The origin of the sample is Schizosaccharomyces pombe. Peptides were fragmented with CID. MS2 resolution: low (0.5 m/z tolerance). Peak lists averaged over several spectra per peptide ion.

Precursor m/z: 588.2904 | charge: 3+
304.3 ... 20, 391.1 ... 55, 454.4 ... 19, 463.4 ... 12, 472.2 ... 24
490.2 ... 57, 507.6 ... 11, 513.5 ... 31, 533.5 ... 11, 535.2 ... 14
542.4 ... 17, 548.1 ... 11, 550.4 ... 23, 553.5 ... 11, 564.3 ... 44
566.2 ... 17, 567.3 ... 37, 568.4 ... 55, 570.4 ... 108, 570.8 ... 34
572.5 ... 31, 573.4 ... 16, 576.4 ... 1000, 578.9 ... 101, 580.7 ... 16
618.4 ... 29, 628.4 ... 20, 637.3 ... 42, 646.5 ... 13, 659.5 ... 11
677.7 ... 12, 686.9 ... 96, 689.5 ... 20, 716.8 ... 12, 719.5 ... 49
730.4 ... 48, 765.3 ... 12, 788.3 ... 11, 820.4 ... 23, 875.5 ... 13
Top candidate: SQQQLPSSSTTQVSER
Confidence in the match: near certain, 99%
Runners-up: n/a
PTMs: none | Bond coverage: 6 of 15 | Species: Schizosaccharomyces pombe
Fragment ions: 304.3 (y2), 391.1 (y3), 490.2 (y4), 618.4 (y5), 719.5 (y6), 820.4 (y7), 686.9 (b13(2+)), 730.4 (b14(2+)), 567.3 (b5-18), 564.3 (b11-18(2+)), 628.4 (b12-18(2+))